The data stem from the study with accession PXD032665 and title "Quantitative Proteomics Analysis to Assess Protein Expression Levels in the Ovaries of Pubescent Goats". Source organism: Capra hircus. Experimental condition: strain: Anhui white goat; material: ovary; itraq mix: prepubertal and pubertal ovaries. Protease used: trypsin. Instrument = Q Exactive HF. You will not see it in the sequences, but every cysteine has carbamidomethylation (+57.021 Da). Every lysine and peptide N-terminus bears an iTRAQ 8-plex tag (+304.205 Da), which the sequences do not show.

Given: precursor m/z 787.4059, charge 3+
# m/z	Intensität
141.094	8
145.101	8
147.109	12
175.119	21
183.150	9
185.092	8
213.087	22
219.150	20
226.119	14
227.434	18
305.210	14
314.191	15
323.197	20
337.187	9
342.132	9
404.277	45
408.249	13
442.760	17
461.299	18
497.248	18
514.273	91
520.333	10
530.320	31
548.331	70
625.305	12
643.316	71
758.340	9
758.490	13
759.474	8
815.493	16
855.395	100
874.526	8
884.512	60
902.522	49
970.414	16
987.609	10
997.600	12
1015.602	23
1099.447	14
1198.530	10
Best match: VGSPLGSLFVEDPDEPQNR
Chance of being right: 99%
Alternative assignments: none
Chemical formula: C96[13C]7H162N27[15N]O35; Precursor mass error: -0.2 ppm; Intensity explained: 81%; Bonds covered: 14 of 18; Residues whose order the peaks leave open: P4-G6, P16-N18
Peak identities: [(175.119, "y1"), (185.092, "internal-SP"), (213.087, "internal-DP"), (226.119, "internal-PQ"), (305.210, "whole tag"), (404.277, "b1"), (461.299, "b2"), (497.248, "y4-17"), (514.273, "y4"), (520.333, "a3"), (530.320, "b3-18"), (548.331, "b3"), (625.305, "y5-18"), (643.316, "y5"), (758.340, "y6"), (815.493, "b6"), (855.395, "y7"), (874.526, "a7"), (884.512, "b7-18"), (902.522, "b7"), (970.414, "y8"), (987.609, "a8"), (997.600, "b8-18"), (1015.602, "b8"), (1099.447, "y9"), (1198.530, "y10")]